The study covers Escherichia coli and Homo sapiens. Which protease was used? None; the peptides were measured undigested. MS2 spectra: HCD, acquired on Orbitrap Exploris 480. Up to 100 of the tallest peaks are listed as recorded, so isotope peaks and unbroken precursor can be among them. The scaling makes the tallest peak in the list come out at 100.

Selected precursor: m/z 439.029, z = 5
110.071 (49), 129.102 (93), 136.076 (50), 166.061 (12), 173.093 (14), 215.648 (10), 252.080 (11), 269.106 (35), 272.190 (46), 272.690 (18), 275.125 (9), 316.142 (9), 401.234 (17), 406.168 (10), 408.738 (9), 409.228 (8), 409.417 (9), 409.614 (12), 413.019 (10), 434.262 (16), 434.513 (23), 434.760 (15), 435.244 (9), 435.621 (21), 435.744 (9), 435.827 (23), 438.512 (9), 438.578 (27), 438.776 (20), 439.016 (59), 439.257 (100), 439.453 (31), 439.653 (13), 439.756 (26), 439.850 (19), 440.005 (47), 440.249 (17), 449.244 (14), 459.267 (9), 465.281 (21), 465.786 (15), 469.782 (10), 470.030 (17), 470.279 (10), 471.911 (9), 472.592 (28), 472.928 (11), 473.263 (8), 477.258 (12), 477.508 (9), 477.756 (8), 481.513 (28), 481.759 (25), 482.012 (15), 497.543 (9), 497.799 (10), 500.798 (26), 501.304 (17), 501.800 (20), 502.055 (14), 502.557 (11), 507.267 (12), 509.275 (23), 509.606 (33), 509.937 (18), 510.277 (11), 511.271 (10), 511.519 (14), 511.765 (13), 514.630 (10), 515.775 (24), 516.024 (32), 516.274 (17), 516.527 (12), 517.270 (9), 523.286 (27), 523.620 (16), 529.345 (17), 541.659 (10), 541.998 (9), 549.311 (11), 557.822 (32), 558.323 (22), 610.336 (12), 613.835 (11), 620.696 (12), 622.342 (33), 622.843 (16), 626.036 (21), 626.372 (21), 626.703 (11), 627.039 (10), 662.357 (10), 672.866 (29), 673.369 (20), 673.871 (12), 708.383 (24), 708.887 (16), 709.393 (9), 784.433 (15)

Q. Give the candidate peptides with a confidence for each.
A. MHHNKQATENAKEEVRRI (prob. 0.99)

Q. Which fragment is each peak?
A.
  110.071 immonium H
  269.106 b2
  272.190 y4++
  272.690 y4++ 13C
  316.142 b5-NH3++
  401.234 y6++
  406.168 b3
  435.621 prec-NH3^5
  465.281 y7++
  465.786 y7++ 13C
  472.592 y12+++
  472.928 y12+++ 13C
  473.263 y12+++ 13C2
  500.798 y8++
  501.304 y8++ 13C
  549.311 y9-NH3++
  557.822 y9++
  558.323 y9++ 13C
  613.835 y10-NH3++
  622.342 y10++
  622.843 y10++ 13C
  672.866 y11++
  673.369 y11++ 13C
  673.871 y11++ 13C2
  708.383 y12++
  708.887 y12++ 13C
  709.393 y12++ 13C2
  784.433 y6-NH3

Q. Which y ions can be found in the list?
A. y4, y6, y7, y8, y9, y10, y11 and y12.

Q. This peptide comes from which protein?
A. Elongation factor 1-gamma (EEF1G, P26641, Homo sapiens), residues 121 to 138.

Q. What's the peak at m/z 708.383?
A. The peak at m/z 708.383 is assigned to y12++, which represents the last 12 residues (ATENAKEEVRRI), charge 2+.